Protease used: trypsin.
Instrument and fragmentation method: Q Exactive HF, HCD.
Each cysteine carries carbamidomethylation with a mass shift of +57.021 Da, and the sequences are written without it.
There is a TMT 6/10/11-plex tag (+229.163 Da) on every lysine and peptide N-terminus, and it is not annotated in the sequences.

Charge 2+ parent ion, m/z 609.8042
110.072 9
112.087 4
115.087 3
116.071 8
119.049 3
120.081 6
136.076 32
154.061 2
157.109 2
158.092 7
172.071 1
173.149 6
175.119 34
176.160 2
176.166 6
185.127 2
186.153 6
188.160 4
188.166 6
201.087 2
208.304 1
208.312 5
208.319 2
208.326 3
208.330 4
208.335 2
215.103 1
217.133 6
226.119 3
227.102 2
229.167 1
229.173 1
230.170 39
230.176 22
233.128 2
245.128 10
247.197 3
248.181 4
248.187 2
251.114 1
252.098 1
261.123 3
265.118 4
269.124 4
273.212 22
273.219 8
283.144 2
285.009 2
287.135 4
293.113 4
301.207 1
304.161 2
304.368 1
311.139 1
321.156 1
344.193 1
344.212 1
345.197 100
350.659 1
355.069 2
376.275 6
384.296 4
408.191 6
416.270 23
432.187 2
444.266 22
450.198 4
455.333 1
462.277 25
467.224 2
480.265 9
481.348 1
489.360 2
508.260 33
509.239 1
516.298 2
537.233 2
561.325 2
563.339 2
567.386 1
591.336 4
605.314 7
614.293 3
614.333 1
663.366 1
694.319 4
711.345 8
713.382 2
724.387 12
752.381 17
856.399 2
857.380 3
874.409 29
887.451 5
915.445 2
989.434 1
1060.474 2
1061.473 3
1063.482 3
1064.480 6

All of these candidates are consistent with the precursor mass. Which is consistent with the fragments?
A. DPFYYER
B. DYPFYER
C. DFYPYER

B, which is DYPFYER.

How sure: confident, 99%
Peak annotations:
imm(R-NH3)	112.087
imm(F)	120.081
imm(Y)	136.076
y1-H2O	157.109
y1-NH3	158.092
y1	175.119
internal-PF-CO	217.133
intact tag	230.170
internal-YP-CO	233.128
internal-PF	245.128
internal-YP	261.123
internal-YE-CO	265.118
internal-FY-CO	283.144
y2-NH3	287.135
internal-YE	293.113
y2	304.161
internal-FY	311.139
b1	345.197
internal-YPF	408.191
y3-NH3	450.198
y3	467.224
a2	480.265
b2	508.260
internal-PFYE	537.233
b3	605.314
y4	614.293
y5-NH3	694.319
y5	711.345
a4	724.387
b4	752.381
y6-H2O	856.399
y6-NH3	857.380
y6	874.409
a5	887.451
b5	915.445